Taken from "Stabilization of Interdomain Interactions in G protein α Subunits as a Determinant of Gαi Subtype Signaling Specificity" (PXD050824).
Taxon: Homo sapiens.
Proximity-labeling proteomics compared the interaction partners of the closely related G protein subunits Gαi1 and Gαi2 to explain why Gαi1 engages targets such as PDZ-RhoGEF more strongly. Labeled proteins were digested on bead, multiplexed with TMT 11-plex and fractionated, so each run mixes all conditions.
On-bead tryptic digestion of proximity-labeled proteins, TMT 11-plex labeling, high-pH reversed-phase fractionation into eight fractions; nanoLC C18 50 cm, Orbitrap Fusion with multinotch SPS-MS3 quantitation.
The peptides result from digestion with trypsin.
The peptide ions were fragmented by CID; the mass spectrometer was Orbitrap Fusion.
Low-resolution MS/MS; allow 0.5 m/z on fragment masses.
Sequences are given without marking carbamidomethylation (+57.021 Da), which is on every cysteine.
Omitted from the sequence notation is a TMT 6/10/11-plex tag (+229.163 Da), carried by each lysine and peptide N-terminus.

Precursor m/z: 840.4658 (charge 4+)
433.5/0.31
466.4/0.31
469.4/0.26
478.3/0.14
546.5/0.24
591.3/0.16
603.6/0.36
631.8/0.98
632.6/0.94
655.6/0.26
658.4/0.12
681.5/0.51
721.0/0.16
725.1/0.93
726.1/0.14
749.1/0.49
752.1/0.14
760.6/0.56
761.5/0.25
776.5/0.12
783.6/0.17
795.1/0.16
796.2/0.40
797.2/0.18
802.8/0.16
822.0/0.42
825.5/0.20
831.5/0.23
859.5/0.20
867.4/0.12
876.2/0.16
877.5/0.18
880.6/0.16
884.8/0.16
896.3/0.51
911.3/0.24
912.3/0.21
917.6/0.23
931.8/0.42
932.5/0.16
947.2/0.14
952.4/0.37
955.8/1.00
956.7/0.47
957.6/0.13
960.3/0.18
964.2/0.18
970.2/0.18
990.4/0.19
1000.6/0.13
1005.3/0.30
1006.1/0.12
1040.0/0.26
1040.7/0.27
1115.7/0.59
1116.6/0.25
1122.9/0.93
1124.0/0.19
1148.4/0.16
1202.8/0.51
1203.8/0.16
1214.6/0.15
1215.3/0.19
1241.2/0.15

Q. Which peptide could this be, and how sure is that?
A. IQALQTACPDLQLSAASVGNCPTKK, 99%

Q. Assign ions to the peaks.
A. y4^2+ (466.4), y5^2+ (546.5), y6^2+ (603.6), b4 (655.6), y8^2+ (681.5), y9^2+ (725.1), y17^3+ (749.1), y10^2+ (760.6), b5 (783.6), y11^2+ (796.2), b6 (884.8), y13^2+ (896.3), y4 (931.8), b7 (955.8), b7 isotope (956.7), y14^2+ (960.3), b8 (1115.7), b8 isotope (1116.6), y17^2+ (1122.9), y18^2+ (1202.8)